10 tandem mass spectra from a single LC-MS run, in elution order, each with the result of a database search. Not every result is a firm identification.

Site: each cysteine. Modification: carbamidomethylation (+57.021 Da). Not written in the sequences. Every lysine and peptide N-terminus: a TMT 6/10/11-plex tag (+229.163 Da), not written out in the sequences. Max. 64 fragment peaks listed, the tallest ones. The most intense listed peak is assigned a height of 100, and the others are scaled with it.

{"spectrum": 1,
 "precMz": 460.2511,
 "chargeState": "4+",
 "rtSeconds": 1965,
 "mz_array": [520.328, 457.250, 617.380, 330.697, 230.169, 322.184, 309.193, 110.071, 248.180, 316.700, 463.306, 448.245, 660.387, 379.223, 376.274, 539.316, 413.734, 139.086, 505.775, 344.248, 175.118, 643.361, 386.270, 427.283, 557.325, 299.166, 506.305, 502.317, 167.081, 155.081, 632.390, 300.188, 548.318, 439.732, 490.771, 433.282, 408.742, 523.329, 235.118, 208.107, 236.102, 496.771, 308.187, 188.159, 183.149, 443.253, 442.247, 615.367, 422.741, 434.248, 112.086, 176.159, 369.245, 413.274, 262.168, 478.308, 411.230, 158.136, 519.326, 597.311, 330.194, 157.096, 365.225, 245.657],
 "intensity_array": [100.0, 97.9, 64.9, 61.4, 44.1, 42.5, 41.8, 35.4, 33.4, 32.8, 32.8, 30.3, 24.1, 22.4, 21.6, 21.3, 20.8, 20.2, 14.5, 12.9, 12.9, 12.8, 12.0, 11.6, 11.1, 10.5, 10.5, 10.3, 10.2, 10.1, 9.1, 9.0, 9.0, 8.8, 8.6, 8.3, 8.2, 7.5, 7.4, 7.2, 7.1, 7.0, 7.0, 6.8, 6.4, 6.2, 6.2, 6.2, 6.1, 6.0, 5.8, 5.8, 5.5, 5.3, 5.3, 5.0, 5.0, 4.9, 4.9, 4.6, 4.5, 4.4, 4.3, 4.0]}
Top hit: RHHPSS(ph)PLPGSK
Certainty: possible, 60%
Alternative assignments: RHHPS(ph)SPLPGSK (possible, 40%)
Localization is not certain.
Protein: KAT8 regulatory NSL complex subunit 3 (KANSL3, Q9P2N6)
Location: 628-639
Organism: Homo sapiens
Precursor neutral mass: 1836.975 Da
Fragment matches (best match): 520.328 y3+; 457.250 b6-H3PO4++; 617.380 y4+; 330.697 b3++; 230.169 intact tag; 322.184 b3-NH3++; 309.193 y4++; 110.071 imm(H); 463.306 y2+; 660.387 b3+; 379.223 b4++; 376.274 y1+; 413.734 b5-H2O++; 505.775 b7-H3PO4++; 643.361 b3-NH3+; 386.270 b1+; 506.305 b2-NH3+; 502.317 y3-H2O+; 155.081 PG internal; 632.390 a3+; 300.188 y4-H2O++; 523.329 b2+; 235.118 HP internal; 422.741 b5++; 112.086 imm(R-NH3); 262.168 b2++

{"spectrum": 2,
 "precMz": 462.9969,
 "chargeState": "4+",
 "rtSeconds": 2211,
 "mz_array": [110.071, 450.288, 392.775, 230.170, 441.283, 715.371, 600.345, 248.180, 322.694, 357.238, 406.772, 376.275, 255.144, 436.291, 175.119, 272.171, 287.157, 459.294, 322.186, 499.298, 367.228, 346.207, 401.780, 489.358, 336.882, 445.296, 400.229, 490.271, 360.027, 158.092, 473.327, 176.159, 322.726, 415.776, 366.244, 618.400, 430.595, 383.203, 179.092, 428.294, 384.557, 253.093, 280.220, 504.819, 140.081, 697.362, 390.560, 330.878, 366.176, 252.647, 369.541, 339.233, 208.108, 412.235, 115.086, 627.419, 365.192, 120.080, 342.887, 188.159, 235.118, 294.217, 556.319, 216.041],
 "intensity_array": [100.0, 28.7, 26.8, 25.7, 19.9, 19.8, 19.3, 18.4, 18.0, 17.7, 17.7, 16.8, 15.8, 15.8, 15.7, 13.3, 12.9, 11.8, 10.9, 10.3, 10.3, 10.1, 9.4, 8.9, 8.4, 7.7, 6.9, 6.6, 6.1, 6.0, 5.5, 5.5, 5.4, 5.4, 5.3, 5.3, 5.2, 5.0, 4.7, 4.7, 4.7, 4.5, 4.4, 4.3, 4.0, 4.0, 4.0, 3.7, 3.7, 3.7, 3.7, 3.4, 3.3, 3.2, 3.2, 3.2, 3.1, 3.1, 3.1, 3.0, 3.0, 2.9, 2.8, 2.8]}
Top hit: KGSVS(ph)HDTVQPR
Certainty: likely, 65%
Alternative assignments: KGS(ph)VSHDTVQPR (unlikely, 35%)
Localization is not certain.
Protein: RalBP1-associated Eps domain-containing protein 1 (REPS1, Q96D71)
Location: 141-152
Organism: Homo sapiens
Precursor neutral mass: 1847.958 Da
Fragment matches (best match): 110.071 imm(H); 450.288 b5-H3PO4++; 230.170 intact tag; 715.371 y6+; 600.345 y5+; 357.238 b3-H2O++; 406.772 b4-H2O++; 255.144 y2-NH3+; 175.119 y1+; 272.171 y2+; 499.298 y4+; 400.229 y3+; 490.271 b5-H2O++; 158.092 y1-NH3+; 322.726 b2++; 415.776 b4++; 366.244 b3++; 383.203 y3-NH3+; 253.093 HD internal; 697.362 y6-H2O+; 627.419 b2-NH3+; 294.217 b1++

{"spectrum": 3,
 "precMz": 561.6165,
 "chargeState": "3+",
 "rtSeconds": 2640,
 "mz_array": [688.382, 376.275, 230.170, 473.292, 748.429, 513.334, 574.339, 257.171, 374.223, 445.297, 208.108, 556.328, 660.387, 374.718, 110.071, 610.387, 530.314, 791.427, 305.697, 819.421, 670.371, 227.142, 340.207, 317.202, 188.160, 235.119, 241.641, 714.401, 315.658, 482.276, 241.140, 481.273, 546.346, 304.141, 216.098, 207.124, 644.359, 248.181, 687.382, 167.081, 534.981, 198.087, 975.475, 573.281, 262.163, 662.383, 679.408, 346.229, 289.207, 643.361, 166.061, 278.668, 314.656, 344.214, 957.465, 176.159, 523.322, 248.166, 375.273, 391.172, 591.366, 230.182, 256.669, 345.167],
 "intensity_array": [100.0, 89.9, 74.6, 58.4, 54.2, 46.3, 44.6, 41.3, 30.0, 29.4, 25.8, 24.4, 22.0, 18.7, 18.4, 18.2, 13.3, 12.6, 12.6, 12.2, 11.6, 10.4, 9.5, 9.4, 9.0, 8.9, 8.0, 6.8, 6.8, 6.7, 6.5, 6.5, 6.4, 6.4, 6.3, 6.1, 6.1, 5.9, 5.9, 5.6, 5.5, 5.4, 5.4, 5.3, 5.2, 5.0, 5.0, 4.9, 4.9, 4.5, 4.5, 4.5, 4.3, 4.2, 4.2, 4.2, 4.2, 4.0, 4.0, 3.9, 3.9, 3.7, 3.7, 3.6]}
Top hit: SGVTNMSS(ph)PHK
Certainty: confident, 98%
Error: +0.7 ppm
Protein: TBC1 domain family member 13 (TBC1D13, Q9NVG8)
Location: 177-187
Organism: Homo sapiens
Precursor neutral mass: 1681.828 Da
Residues whose order the peaks leave open: S7-S8
Fragment matches: 688.382 b5+; 376.275 y1+; 230.170 intact tag; 473.292 b3+; 513.334 y2+; 574.339 b4+; 257.171 y2++; 374.223 b2+; 445.297 a3+; 556.328 b4-H2O+; 660.387 a5+; 110.071 imm(H); 610.387 y3+; 791.427 a6+; 305.697 y3++; 819.421 b6+; 670.371 b5-H2O+; 340.207 y4-H3PO4++; 317.202 b1+; 235.119 PH internal; 546.346 a4+; 216.098 TN internal; 207.124 PH-CO internal; 198.087 TN-H2O internal; 975.475 b8-H3PO4+; 679.408 y4-H3PO4+; 346.229 a2+; 289.207 a1+

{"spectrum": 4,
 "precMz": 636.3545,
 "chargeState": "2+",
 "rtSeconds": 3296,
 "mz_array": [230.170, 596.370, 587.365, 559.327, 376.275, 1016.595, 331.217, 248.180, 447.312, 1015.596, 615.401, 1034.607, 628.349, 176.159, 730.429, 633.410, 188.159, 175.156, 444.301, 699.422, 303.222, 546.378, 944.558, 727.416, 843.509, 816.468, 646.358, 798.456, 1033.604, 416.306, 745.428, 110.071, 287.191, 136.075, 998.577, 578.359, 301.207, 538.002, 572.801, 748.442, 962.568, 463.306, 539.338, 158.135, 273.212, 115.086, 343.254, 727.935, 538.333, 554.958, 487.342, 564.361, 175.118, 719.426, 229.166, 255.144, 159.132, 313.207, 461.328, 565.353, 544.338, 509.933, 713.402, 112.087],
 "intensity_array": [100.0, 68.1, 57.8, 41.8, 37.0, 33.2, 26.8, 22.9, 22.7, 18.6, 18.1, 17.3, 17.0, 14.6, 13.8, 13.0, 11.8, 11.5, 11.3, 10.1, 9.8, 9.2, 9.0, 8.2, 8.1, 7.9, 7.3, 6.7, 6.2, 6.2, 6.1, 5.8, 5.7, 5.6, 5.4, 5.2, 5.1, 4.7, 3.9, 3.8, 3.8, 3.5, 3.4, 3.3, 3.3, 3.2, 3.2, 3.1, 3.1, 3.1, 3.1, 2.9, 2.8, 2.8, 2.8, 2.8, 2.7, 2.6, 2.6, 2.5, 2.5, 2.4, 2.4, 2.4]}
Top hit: TLDS(ph)VAK
Certainty: confident, 99%
Error: +0.4 ppm
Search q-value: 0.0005
Protein: Prelamin-A/C (LMNA, P02545)
Location: 91-97
Organism: Homo sapiens
Precursor neutral mass: 1270.694 Da
Residues whose order the peaks leave open: none
Fragment matches: 230.170 intact tag; 587.365 precursor-H3PO4++; 559.327 b3+; 376.275 y1+; 331.217 b1+; 447.312 y2+; 615.401 y4-H3PO4+; 628.349 b4-H3PO4+; 730.429 y5-H3PO4+; 444.301 b2+; 303.222 a1+; 546.378 y3+; 727.416 b5-H3PO4+; 843.509 y6-H3PO4+; 798.456 b6-H3PO4+; 416.306 a2+

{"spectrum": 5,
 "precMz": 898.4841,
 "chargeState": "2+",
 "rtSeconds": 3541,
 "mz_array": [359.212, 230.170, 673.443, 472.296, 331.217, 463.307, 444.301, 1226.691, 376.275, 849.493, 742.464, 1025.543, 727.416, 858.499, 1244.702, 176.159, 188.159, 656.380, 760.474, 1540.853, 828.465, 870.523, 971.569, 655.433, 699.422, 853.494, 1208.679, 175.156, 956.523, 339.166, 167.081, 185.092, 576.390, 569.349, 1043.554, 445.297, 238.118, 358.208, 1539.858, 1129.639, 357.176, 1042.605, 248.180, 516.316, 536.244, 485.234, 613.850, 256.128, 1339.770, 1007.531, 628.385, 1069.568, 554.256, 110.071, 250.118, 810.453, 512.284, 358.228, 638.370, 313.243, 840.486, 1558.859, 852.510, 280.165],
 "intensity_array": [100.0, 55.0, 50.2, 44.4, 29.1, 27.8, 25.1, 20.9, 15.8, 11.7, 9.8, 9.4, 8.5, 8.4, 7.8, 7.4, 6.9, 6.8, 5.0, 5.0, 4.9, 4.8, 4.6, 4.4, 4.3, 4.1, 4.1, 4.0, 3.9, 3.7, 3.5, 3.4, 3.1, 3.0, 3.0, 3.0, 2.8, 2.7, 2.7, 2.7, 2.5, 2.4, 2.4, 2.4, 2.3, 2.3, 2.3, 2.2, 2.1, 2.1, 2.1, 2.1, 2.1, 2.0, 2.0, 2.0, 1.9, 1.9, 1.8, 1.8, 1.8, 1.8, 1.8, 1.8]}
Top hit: EIPSATQS(ph)PISK
Certainty: confident, 99%
Error: +0.1 ppm
Protein: Myb-binding protein 1A (MYBBP1A, Q9BQG0)
Location: 1156-1167
Organism: Homo sapiens
Precursor neutral mass: 1794.954 Da
Residues whose order the peaks leave open: none
Fragment matches: 359.212 b1+; 230.170 intact tag; 673.443 y4+; 472.296 b2+; 331.217 a1+; 463.307 y2+; 444.301 a2+; 1226.691 y10-H3PO4+; 376.275 y1+; 849.493 precursor-H3PO4++; 742.464 y5-H3PO4+; 1025.543 b8-H3PO4+; 727.416 b5+; 656.380 b4+; 828.465 b6+; 870.523 y6-H3PO4+; 971.569 y7-H3PO4+; 655.433 y4-H2O+; 699.422 a5+; 956.523 b7+; 167.081 PS-H2O internal; 185.092 PS internal; 576.390 y3+; 569.349 b3+; 445.297 y2-H2O+; 238.118 PSA-H2O internal; 1129.639 y9-H3PO4+; 357.176 PSAT internal; 1042.605 y8-H3PO4+; 485.234 PSATQ internal; 613.850 y10-H3PO4++; 256.128 PSA internal; 1339.770 y11-H3PO4+; 628.385 a4+; 810.453 b6-H2O+; 638.370 b4-H2O+

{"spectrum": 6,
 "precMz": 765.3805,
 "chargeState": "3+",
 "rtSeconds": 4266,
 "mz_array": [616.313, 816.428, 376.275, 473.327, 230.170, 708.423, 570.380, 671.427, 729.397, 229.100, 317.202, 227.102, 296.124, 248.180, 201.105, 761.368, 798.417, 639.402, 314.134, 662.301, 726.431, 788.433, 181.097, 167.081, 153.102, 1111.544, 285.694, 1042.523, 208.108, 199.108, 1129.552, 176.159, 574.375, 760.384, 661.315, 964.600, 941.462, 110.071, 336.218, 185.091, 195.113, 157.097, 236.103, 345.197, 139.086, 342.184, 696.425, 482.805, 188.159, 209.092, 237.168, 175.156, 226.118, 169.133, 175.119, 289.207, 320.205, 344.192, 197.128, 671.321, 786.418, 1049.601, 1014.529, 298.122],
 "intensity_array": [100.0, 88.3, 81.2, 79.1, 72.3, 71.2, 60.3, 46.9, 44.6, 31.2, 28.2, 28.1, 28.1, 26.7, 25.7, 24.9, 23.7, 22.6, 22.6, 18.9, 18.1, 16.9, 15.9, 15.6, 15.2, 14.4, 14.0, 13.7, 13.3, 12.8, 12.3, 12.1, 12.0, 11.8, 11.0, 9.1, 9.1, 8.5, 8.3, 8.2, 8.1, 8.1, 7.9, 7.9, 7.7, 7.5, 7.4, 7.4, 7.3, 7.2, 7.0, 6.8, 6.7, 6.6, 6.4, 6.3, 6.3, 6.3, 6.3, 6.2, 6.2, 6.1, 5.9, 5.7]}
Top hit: SPSDLSPESPMLSS(ph)PPK
Certainty: probable, 90%
Error: -5.3 ppm
Protein: Stathmin-3 (STMN3, Q9NZ72)
Location: 60-76
Organism: Homo sapiens
Precursor neutral mass: 2293.120 Da
Residues whose order the peaks leave open: P2-D4, P7-E8, P10-S14
Fragment matches: 616.313 b4+; 816.428 b6+; 376.275 y1+; 473.327 y2+; 230.170 intact tag; 570.380 y3+; 729.397 b5+; 229.100 PM internal; 317.202 b1+; 227.102 PE internal; 296.124 SPE-H2O internal; 201.105 PM-CO internal; 798.417 b6-H2O+; 639.402 y4-H3PO4+; 314.134 SPE internal; 726.431 y5-H3PO4+; 788.433 a6+; 167.081 PS-H2O internal; 1111.544 b9-H2O+; 285.694 y3++; 1042.523 b8+; 199.108 PE-CO internal; 1129.552 b9+; 185.091 PS internal; 195.113 PP internal; 157.097 PS-CO internal; 342.184 PML internal; 209.092 PE-H2O internal; 237.168 y2++; 289.207 a1+; 320.205 y4-H3PO4++; 1014.529 a8+

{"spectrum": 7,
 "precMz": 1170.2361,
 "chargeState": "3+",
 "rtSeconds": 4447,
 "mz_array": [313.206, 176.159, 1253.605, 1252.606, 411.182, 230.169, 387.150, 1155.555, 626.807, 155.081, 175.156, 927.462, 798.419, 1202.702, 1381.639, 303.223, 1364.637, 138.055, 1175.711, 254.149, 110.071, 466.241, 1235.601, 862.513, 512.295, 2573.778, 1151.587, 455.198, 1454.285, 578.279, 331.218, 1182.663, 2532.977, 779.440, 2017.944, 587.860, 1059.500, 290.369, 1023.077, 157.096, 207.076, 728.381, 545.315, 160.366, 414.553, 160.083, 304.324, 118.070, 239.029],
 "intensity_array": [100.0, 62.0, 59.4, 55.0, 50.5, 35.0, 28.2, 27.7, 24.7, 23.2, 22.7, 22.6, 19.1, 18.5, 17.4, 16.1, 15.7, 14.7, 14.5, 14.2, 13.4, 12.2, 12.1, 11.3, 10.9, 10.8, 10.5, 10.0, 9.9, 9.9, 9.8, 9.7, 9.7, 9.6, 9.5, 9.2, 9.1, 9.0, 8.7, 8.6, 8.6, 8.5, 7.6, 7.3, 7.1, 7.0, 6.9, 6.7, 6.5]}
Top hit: T(ph)PPRDLPTIPGVTSPSSDEPPMEASQSHLR
Certainty: probable, 85%
Error: -1.2 ppm
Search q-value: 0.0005
Protein: Eukaryotic translation initiation factor 4E-binding protein 1 (EIF4EBP1, Q13541)
Location: 70-99
Organism: Homo sapiens
Precursor neutral mass: 3507.686 Da
Residues whose order the peaks leave open: P2-D18, P21-M22, A24-Q26, S27-R30
Fragment matches: 1253.605 y11+ 13C; 1252.606 y11+; 411.182 b1+; 230.169 intact tag; 387.150 PSSD internal; 1155.555 y10+; 626.807 y11++; 927.462 y8+; 798.419 y7+; 1202.702 b9-H3PO4+; 1381.639 y12+; 254.149 PGV internal; 110.071 imm(H); 466.241 PPRD internal; 512.295 y4+; 455.198 EPPM internal; 578.279 y10++; 545.315 b8-H3PO4++

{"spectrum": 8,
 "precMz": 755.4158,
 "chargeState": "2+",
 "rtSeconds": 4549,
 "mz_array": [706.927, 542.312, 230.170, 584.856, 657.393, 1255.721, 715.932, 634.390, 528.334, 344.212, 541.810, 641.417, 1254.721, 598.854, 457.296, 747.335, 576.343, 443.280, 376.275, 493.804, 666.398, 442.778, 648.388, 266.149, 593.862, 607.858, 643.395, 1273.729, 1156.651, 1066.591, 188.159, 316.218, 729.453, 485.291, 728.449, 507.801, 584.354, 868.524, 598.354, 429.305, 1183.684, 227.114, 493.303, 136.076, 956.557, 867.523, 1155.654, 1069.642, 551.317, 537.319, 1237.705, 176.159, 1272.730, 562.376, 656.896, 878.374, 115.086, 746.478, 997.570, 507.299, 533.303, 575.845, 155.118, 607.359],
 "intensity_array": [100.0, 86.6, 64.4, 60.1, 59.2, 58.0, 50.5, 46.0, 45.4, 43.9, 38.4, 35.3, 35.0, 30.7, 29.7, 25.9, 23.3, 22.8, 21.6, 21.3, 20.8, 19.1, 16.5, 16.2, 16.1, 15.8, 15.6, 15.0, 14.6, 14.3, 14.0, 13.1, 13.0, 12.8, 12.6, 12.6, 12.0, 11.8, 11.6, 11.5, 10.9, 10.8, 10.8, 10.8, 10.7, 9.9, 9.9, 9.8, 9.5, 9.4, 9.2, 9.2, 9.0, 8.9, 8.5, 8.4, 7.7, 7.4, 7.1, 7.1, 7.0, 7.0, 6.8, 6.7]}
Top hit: NLALSRES(ph)LVV
Certainty: confident, 99%
Error: +0.3 ppm
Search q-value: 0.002
Protein: Lipolysis-stimulated lipoprotein receptor (LSR, Q86X29)
Location: 639-649
Organism: Homo sapiens
Precursor neutral mass: 1508.817 Da
Residues whose order the peaks leave open: S8-V11
Fragment matches: 230.170 intact tag; 528.334 b3+; 344.212 b1+; 541.810 b8-H3PO4++; 641.417 b4+; 457.296 b2+; 442.778 b6++; 316.218 a1+; 728.449 b5+; 598.354 b9-H3PO4++; 429.305 a2+; 867.523 b6-NH3+; 507.299 b7++

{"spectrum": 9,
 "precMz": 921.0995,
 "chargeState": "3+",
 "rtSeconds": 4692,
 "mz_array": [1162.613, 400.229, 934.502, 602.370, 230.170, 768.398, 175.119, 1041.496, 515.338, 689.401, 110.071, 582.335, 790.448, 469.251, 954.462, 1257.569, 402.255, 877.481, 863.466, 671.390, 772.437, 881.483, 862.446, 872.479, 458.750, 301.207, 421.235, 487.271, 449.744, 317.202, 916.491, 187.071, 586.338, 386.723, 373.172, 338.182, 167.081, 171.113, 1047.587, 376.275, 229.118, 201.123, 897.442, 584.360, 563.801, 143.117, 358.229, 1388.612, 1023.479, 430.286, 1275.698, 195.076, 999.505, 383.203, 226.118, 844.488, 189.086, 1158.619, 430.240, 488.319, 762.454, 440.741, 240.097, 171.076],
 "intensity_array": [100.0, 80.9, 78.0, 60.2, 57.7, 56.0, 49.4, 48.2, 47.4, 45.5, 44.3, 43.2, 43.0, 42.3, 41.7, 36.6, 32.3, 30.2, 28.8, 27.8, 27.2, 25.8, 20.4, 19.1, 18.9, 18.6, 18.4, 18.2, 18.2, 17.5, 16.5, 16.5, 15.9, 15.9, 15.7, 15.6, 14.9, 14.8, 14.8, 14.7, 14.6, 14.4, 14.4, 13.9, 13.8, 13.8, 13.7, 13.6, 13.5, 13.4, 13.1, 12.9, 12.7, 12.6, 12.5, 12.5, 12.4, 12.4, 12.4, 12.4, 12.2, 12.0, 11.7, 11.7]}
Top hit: ATLSSTSGLDLMSESGEGEIS(ph)PQR
Certainty: confident, 99%
Error: +1.4 ppm
Protein: LIM domain only protein 7 (LMO7, Q8WWI1)
Location: 1006-1029
Organism: Homo sapiens
Precursor neutral mass: 2760.277 Da
Residues whose order the peaks leave open: M12-S21, P22-Q23
Fragment matches: 1162.613 b10+; 400.229 y3+; 934.502 b8+; 602.370 b4+; 230.170 intact tag; 768.398 y7-H3PO4+; 175.119 y1+; 1041.496 y10-H3PO4+; 515.338 b3+; 689.401 b5+; 582.335 y5-H3PO4+; 790.448 b6+; 469.251 y4-H3PO4+; 954.462 y9-H3PO4+; 1257.569 y12-H3PO4+; 402.255 b2+; 877.481 b7+; 671.390 b5-H2O+; 772.437 b6-H2O+; 301.207 b1+; 916.491 b8-H2O+; 187.071 GE internal; 373.172 SGLD internal; 171.113 GL internal; 1047.587 b9+; 229.118 LD internal; 201.123 LS internal; 897.442 y8-H3PO4+; 584.360 b4-H2O+; 143.117 GL-CO internal; 1388.612 y13-H3PO4+; 1275.698 b11+; 383.203 y3-NH3+; 226.118 PQ internal; 189.086 ST internal; 762.454 a6+; 171.076 ST-H2O internal

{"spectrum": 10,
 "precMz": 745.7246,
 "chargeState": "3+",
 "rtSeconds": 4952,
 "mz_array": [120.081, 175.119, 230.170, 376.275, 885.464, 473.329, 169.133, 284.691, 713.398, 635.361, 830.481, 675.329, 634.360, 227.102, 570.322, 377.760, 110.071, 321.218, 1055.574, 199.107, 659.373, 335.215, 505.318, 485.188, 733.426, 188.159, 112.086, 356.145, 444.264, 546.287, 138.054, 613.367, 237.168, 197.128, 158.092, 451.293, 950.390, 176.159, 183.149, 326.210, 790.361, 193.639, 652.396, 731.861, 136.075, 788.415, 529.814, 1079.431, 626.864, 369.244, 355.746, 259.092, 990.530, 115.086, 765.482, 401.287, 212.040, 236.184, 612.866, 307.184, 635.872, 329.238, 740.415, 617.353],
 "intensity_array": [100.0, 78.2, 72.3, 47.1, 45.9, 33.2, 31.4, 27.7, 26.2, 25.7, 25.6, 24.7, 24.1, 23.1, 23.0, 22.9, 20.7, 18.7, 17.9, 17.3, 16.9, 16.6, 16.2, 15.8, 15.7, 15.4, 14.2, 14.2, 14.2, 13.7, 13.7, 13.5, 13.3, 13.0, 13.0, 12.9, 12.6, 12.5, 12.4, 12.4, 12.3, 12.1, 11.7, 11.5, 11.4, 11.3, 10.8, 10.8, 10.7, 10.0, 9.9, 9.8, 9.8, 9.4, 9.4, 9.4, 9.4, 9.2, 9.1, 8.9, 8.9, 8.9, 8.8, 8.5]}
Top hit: AS(ph)SRLENLGIPEEELLR
Certainty: possible, 60%
Alternative assignments: ASS(ph)RLENLGIPEEELLR (possible, 40%)
Localization is not certain.
Protein: Protein Dr1 (DR1, Q01658)
Location: 104-120
Organism: Homo sapiens
Precursor neutral mass: 2234.152 Da
Fragment matches (best match): 175.119 y1+; 230.170 intact tag; 885.464 y7+; 570.322 b9-H3PO4++; 1055.574 y9+; 659.373 y5+; 485.188 PEEE internal; 112.086 imm(R-NH3); 356.145 PEE internal; 613.367 b4-H3PO4+; 158.092 y1-NH3+; 788.415 y6+; 626.864 b10-H3PO4++; 401.287 y3+; 307.184 b4-H3PO4++

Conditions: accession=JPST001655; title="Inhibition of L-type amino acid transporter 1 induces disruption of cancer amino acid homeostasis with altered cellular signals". Source organism: Homo sapiens. Conditions of this sample: material: biliary tract cancer cells; strain: KKU-213; time: 30 min; extract: Fe(III)-IMAC phosphopeptide enrichment. Enzyme: trypsin. Data were collected on Q Exactive.